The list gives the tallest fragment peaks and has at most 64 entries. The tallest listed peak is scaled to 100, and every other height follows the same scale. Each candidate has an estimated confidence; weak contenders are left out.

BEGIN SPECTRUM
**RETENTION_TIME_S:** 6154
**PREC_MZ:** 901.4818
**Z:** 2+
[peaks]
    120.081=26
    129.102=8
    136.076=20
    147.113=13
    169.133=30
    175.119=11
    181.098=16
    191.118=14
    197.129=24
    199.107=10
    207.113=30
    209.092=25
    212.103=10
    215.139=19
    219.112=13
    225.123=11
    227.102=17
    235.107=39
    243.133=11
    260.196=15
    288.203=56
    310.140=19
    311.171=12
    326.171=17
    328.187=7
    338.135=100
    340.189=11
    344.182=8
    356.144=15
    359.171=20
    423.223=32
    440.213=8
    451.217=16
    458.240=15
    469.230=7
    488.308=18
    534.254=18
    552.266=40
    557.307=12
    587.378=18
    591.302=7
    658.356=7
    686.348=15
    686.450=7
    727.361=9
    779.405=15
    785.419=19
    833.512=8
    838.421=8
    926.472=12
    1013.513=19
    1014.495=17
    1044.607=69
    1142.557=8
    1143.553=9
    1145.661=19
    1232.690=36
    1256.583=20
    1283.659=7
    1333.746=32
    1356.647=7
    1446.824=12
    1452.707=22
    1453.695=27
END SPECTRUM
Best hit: EPELTSTPNFVVEVIK
Estimated confidence: secure
Modified residues: none
Formula: C82H132N18O27
Error: -1.0 ppm
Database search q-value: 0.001
Protein's organism: Homo sapiens
Specificity: one end was not made by the enzyme
Residues whose order the peaks leave open: E1-P2, P8-N9, E13-V14
Fragment matches: 147.11 y1 +K, 260.20 y2 +I, 488.31 y4 +EV, 587.38 y5 +V, 686.45 y6 +V, 833.51 y7 +F, 1044.61 y9 +PN, 1145.66 y10 +T, 1232.69 y11 +S, 1333.75 y12 +T, 1446.82 y13 +L, 227.10 b2 +EP, 356.14 b3 +E, 469.23 b4 +L, 129.10 y1-H2O, 658.36 y12-H2O^2, 209.09 b2-H2O, 338.14 b3-H2O, 451.22 b4-H2O, 552.27 b5-H2O, 199.11 a2, 197.13 int(LT-H2O), 212.10 int(PN), 215.14 int(LT), 225.12 int(EL-H2O), 243.13 int(EL), 326.17 int(ELT-H2O), 328.19 int(VVE), 340.19 int(PEL), 344.18 int(ELT), 359.17 int(PNF), 458.24 int(PNFV), 557.31 int(PNFVV), 686.35 int(PNFVVE), 120.08 imm. F

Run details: This sample is of Homo sapiens origin. Conditions of this sample: strain: HEK 293 Jump In T-REx; material: cells; genotype: overexpression of strep-HA-tagged SLC15A3; treatment: doxycycline induction; dose: 1 µg/mL doxycycline; time: 24 h induction; medium: high-glucose DMEM with 10% FBS; extract: StrepTactin affinity purification. The proteins were cleaved with trypsin. The mass spectrometer used was Q Exactive, with HCD as the fragmentation method.